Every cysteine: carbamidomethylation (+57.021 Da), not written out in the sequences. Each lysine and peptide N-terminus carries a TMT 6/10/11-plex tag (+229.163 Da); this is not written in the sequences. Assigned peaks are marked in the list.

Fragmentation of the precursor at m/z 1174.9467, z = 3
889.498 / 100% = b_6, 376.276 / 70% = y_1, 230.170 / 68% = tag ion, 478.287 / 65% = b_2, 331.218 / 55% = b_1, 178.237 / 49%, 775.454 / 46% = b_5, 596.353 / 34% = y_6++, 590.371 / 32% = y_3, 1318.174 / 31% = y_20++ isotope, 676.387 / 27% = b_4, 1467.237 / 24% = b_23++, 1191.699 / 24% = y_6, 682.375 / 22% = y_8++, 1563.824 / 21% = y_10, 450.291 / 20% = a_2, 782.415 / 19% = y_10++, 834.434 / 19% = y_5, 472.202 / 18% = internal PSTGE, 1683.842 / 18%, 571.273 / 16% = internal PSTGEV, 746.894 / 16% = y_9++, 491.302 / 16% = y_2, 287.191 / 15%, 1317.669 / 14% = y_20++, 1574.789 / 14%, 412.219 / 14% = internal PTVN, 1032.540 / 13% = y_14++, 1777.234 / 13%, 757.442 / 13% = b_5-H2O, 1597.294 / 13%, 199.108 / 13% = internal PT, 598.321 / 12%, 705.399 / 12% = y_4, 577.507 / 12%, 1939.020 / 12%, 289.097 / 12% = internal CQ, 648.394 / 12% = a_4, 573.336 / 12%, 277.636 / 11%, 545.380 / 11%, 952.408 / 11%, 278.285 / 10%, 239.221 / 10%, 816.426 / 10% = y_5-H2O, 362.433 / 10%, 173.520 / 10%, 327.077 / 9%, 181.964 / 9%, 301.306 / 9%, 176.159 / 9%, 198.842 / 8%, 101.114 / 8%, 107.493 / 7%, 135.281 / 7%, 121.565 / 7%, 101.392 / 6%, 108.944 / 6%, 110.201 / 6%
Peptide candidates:
1. TFPTVNPSTGEVICQVAEGDKEDVDK [very high]
Modified residues: only the fixed ones
Formula: C144[13C]12H251N34[15N]3O52S
Theoretical neutral mass: 3521.8168 Da
Mass error: +0.4 ppm
Bond coverage: 15 of 25
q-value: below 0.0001
Source protein: Aldehyde dehydrogenase domain-containing protein (ALDH2, A0ABI8ADG5)
Location: 53-78
Taxon: Felis catus
Precursor neutral mass: 3521.818 Da
Order not shown by the fragments: P3-T4, P7-V12, I13-V16, G19-D20

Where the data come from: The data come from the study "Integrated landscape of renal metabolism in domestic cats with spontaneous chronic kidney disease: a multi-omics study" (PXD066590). This one is from Felis catus. The sample: material: kidney medulla. Proteins were digested with trypsin. Data were collected on Orbitrap Fusion Lumos.